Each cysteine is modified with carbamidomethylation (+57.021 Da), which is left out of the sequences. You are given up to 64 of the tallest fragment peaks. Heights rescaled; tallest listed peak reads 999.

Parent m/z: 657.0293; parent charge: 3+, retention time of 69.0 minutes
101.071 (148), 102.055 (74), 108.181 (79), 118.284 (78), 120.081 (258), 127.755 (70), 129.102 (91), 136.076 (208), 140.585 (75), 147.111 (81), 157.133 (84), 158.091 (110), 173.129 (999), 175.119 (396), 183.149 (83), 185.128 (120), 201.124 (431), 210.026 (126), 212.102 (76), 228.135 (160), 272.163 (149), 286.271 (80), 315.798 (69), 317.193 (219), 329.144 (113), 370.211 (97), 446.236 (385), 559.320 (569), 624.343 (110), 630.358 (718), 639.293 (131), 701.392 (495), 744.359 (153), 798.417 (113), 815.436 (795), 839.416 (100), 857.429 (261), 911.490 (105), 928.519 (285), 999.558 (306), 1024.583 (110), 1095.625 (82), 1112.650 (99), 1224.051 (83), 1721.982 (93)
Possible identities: {"SIAEQTNLLALNAAIEAAR": "99%"}
Formula: C84H145N25O29; Mass error: +1.0 ppm; Share of listed intensity explained: 80%; Cleavages seen: 13 of 18; Order not shown by the fragments: S1-I2, E4-N7
Identified fragments: 101.071 imm(Q), 102.055 imm(E), 157.133 internal IA-CO, 158.091 y1-NH3, 173.129 a2, 175.119 y1, 185.128 internal IA, 201.124 b2, 228.135 internal NL, 272.163 b3, 317.193 y3, 329.144 internal AEQ, 370.211 internal ALNA, 446.236 y4, 559.320 y5, 630.358 y6, 701.392 y7, 744.359 b7, 798.417 y8-NH3, 815.436 y8, 839.416 b8-H2O, 857.429 b8, 911.490 y9-NH3, 928.519 y9, 999.558 y10, 1095.625 y11-NH3, 1112.650 y11

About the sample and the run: Protease used: trypsin.